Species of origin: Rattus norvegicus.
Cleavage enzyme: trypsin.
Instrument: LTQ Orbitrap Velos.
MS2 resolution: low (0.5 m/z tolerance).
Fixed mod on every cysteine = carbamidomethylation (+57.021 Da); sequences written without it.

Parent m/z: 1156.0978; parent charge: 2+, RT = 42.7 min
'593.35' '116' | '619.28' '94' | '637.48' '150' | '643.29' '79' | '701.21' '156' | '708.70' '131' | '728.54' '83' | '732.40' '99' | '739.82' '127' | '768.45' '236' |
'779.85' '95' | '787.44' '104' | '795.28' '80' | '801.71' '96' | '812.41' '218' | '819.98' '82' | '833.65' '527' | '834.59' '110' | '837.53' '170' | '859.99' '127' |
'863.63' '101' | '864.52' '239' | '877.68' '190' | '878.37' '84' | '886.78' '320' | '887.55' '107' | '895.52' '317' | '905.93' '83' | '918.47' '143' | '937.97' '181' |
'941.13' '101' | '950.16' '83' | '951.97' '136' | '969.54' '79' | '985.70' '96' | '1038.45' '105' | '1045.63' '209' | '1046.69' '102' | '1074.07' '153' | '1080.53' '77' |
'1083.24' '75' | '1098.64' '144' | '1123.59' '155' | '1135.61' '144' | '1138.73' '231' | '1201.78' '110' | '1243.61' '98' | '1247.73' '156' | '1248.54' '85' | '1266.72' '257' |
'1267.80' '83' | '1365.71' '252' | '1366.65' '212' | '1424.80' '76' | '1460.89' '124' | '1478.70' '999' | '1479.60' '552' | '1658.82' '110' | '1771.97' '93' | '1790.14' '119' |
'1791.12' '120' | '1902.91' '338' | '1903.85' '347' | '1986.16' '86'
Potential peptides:
* ASNTGAGDRFSSDVLPTLLVYK 90%
Molecular formula: C102H163N27O34
Theoretical neutral mass: 2310.1856 Da
Matched intensity: 48%
Bond coverage: 9 of 21
From protein: Phosducin (Pdc, P20942)
Protein positions: 172-193
Taxon: Rattus norvegicus
Observed mass: 2310.181 Da
Assigned peaks:
ion	m/z
b9-H2O	812.41
y7	833.65
y7 isotope	834.59
b18^2+	895.52
y17^2+	941.13
y18^2+	969.54
y9	1045.63
y9 isotope	1046.69
b21^2+	1083.24
y11	1247.73
b13	1266.72
b13 isotope	1267.80
b14	1365.71
b14 isotope	1366.65
b15	1478.70
b15 isotope	1479.60
b17-H2O	1658.82
b18-H2O	1771.97
b19	1902.91
b19 isotope	1903.85